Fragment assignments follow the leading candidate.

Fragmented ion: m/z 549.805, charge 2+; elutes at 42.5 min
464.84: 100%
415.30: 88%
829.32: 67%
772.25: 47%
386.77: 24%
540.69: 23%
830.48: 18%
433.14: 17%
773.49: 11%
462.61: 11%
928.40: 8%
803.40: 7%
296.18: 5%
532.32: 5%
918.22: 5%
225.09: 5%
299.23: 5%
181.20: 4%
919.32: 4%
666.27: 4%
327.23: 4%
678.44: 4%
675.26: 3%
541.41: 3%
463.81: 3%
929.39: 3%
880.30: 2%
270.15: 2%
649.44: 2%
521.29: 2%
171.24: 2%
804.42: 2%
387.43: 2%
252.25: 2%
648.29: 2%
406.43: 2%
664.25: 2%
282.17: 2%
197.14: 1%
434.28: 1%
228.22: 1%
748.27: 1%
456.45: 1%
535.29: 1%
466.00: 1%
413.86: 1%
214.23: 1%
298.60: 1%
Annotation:
- y1, 181.20
- b3, 270.15
- y2, 296.18
- a4, 299.23
- b4, 327.23
- y6++, 386.77
- y7++, 415.30
- y3, 433.14
- y3 isotope, 434.28
- y8++, 464.84
- y9++, 521.29
- prec-H2O++, 540.69
- b7-H2O, 648.29
- b7, 666.27
- y5, 675.26
- y6, 772.25
- b8, 803.40
- b8 isotope, 804.42
- y7, 829.32
- y7 isotope, 830.48
- y8, 928.40
- y8 isotope, 929.39
Putative peptide: GLVGPELHDR[+6.0201] (almost certain)
Monoisotopic mass: 1097.5925 Da
Taxon: Mus musculus
Neutral mass: 1097.595 Da

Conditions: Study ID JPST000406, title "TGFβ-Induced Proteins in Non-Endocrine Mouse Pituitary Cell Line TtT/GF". Organism: Mus musculus. Sample details: strain: TtT/GF; material: cultured cells; silac mix: vehicle (light) and SB431542 TGFβ receptor I inhibitor (heavy); fraction: fraction 9. Proteins were proteolysed with trypsin. Acquisition instrument: LTQ Orbitrap. Low-resolution MS/MS; allow 0.5 m/z on fragment masses.